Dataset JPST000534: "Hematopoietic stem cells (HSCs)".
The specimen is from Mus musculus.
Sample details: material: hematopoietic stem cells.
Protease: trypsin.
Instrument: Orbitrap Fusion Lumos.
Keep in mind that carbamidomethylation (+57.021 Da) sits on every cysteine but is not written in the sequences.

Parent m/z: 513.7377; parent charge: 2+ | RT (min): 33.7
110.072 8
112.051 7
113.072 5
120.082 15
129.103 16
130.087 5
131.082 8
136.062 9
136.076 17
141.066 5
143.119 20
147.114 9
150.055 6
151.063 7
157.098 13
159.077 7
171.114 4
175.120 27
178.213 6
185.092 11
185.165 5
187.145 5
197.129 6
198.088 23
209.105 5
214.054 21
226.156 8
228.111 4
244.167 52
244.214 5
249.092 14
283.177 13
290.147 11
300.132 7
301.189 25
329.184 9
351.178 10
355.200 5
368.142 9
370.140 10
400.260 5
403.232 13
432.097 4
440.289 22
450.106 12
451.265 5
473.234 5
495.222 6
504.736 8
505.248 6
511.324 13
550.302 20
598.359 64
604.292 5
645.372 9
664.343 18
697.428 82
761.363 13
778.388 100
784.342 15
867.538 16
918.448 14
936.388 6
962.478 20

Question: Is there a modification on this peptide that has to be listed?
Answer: Yes, list oxidation on M2.

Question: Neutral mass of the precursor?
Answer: 1025.461 Da = 2 × (m/z − 1.00728).

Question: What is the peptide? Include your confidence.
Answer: TM(ox)NNFLDR (prob. 99%)

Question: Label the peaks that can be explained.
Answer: 120.082 Imm-F, 175.120 y1, 185.092 b2-64, 249.092 b2, 290.147 y2, 403.232 y3, 504.736 prec-18^2+, 550.302 y4, 664.343 y5, 761.363 y6-17, 778.388 y6

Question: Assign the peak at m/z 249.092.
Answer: The ion at m/z 249.092 is b2, corresponding to the first 2 residues (TM), charge 1+.